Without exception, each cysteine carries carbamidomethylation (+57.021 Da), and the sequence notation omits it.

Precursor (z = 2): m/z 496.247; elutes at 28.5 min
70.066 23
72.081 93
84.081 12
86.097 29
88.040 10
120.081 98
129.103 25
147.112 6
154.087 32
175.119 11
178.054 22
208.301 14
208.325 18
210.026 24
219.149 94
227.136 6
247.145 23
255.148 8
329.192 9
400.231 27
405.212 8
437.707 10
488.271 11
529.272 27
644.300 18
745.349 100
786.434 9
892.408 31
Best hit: VFTDEAGPR
How sure: very high
Other candidates: none found
Mods: none; Calculated monoisotopic mass: 990.4771 Da; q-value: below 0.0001; Organism: Amycolatopsis mediterranei; Stretches of unproven order: G7-P8
Fragment matches:
* 70.07 = imm P
* 72.08 = imm V
* 88.04 = imm D
* 120.08 = imm F
* 175.12 = y1
* 219.15 = a2
* 247.15 = b2
* 255.15 = y2-NH3
* 329.19 = y3
* 400.23 = y4
* 437.71 = y8-H2O^2
* 529.27 = y5
* 644.30 = y6
* 745.35 = y7
* 892.41 = y8

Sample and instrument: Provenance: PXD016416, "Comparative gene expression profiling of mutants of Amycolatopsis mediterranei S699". Sample: Amycolatopsis mediterranei S699. Recorded for this sample: material: cells. Peptides were generated by digestion with trypsin. Spectra were acquired on Q Exactive.